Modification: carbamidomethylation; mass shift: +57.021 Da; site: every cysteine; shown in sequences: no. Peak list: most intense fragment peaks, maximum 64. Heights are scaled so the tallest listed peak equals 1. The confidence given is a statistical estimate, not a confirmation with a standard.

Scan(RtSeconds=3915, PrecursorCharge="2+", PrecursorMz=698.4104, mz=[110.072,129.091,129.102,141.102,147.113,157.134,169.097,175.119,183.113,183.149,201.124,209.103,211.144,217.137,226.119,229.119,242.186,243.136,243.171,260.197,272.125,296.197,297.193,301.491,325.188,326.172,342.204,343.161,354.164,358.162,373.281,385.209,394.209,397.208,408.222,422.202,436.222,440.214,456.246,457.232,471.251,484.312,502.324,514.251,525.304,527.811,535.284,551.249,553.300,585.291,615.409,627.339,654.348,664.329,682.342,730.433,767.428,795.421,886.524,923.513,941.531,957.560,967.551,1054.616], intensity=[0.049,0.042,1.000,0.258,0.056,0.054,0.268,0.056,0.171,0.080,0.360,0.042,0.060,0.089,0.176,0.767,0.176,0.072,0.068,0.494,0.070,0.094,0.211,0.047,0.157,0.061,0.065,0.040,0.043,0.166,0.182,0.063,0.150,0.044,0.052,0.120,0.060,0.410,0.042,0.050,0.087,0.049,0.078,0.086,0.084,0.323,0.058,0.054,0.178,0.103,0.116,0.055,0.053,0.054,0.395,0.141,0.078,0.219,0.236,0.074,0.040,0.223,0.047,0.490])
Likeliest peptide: LDLPAGVDIEIKL
Confidence: 99%
Mods: none
Molecular formula: C64H110N14O20
Precursor error: +3.0 ppm
Explained intensity: 53%
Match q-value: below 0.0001
Species: Streptomyces peucetius
Neutral mass: 1394.806 Da
Annotated peaks:
201.124  a2
226.119  internal-PAG
229.119  b2
242.186  y2-H2O
243.171  y2-NH3
260.197  y2
272.125  internal-GVD
325.188  internal-PAGV
326.172  internal-DLP
342.204  b3
343.161  internal-AGVD
358.162  internal-DIE
373.281  y3
385.209  internal-GVDI
397.208  internal-DLPA
440.214  internal-PAGVD
457.232  internal-VDIE
484.312  y4-H2O
502.324  y4
527.811  y10++
553.300  internal-PAGVDI
615.409  y5
730.433  y6
886.524  y8
957.560  y9
1054.616  y10

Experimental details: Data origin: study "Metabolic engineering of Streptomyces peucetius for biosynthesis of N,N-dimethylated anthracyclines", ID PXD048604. Biological source: Streptomyces peucetius subsp. caesius. Proteolysis was carried out with trypsin. MS2 spectra: HCD, acquired on Q Exactive HF.